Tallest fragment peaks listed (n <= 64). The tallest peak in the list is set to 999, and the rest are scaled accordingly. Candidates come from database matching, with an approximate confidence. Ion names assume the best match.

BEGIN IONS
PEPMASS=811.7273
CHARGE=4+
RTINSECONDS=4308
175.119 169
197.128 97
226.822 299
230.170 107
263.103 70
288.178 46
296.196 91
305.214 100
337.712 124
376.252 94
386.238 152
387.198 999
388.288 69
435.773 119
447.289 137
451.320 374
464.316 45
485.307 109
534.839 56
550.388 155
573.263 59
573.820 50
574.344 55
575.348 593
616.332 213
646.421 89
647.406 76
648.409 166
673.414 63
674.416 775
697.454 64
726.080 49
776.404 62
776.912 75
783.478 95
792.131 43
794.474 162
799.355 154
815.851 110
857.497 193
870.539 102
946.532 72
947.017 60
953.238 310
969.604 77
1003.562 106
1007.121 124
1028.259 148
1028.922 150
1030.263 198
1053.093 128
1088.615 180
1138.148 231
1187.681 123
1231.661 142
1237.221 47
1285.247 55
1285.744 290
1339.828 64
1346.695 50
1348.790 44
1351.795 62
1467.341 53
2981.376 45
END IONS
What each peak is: 175.12 y1 +R | 387.20 y3 +PD | 573.26 y5 +AD | 799.36 y7 +PE | 1231.66 y8 +K[+304.2071] | 616.33 y8^2 | 1346.70 y9 +D | 946.53 y11^2 +K[+304.2071]I | 1003.56 y12^2 +N | 1053.09 y13^2 +V | 1088.62 y14^2 +A | 726.08 y14^3 | 1138.15 y15^2 +V | 1187.68 y16^2 +V | 792.13 y16^3 | 1237.22 y17^2 +V | 1285.74 y18^2 +P | 857.50 y18^3 | 376.25 b1 +[+304.2071]-A | 447.29 b2 +A | 575.35 b3 +Q | 674.42 b4 +V | 870.54 b6 +PV | 969.60 b7 +V | 1007.12 b14^2 | 815.85 b15^3 +K[+304.2071] | 953.24 b19^3 | 646.42 a4 | 197.13 internal-VP | 296.20 internal-VPV | 305.21 tag ion
Ranked matches: {"[+304.2071]-AAQVPVVVAVNK[+304.2071]IDK[+304.2071]PEADPDR": 0.99}
PTMs: a TMTpro tag on the N-terminus, a TMTpro tag on K12 and a TMTpro tag on K15
Chemical formula: C126[13C]21H246N32[15N]6O42
Precursor mass error: -0.2 ppm
Backbone bonds with an ion: 17 of 21
Observed mass: 3242.880 Da

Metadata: The protein sample was treated with trypsin for digestion. The instrument used was Orbitrap Fusion Lumos.